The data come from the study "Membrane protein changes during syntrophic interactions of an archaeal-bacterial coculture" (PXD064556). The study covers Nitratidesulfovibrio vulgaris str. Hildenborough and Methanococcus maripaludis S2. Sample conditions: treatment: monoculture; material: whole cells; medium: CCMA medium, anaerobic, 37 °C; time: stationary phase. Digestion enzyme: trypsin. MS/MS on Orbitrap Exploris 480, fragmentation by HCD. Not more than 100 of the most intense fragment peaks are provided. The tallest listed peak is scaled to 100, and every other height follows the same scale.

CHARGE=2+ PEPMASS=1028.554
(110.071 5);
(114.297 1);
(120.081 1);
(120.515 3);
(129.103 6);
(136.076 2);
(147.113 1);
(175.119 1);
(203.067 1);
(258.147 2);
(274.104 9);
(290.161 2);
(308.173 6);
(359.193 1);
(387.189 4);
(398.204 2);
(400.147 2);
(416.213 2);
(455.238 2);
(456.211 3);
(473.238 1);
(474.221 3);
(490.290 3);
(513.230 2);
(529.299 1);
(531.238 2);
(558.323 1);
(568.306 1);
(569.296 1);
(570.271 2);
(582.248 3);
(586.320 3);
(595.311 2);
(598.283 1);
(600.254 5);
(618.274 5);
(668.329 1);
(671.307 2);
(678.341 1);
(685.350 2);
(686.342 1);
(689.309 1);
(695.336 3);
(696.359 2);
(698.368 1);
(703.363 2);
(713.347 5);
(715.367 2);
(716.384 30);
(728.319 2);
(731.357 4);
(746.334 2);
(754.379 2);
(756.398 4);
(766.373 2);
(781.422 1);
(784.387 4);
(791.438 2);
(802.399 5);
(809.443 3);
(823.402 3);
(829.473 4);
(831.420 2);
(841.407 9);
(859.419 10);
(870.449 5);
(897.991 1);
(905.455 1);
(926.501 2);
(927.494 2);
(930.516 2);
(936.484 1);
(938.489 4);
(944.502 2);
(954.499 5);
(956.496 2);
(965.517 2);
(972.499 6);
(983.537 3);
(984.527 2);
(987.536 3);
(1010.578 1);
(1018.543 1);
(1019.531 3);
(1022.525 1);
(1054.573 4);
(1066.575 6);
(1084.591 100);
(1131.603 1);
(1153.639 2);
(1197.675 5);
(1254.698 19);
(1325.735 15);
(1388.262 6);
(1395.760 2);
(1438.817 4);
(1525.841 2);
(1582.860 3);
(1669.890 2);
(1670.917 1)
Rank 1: SDALSGSLAGIPGTLPETLEK (weak) / SDALSGSLAGLPGTLPETLEK (weak)
I/L variants: identical fragment masses.
Neutral mass: 2055.093 Da
What each peak is (top candidate): 129.103: y1-H2O, 147.113: y1, 203.067: b2, 258.147: y2-H2O, 274.104: b3, 359.193: a4, 387.189: b4, 456.211: b5-H2O, 474.221: b5, 490.290: y4, 513.230: b6-H2O, 531.238: b6, 595.311: internal PGTLPE, 618.274: b7, 698.368: y6-H2O, 703.363: a8, 713.347: b8-H2O, 716.384: y6, 731.357: b8, 784.387: b9-H2O, 802.399: b9, 829.473: y7, 831.420: a10, 841.407: b10-H2O, 859.419: b10, 930.516: y8, 944.502: a11, 954.499: b11-H2O, 972.499: b11, 987.536: y9, 1019.531: parent-H2O^2+, 1066.575: y10-H2O, 1084.591: y10, 1197.675: y11, 1254.698: y12, 1325.735: y13, 1438.817: y14, 1525.841: y15, 1582.860: y16, 1669.890: y17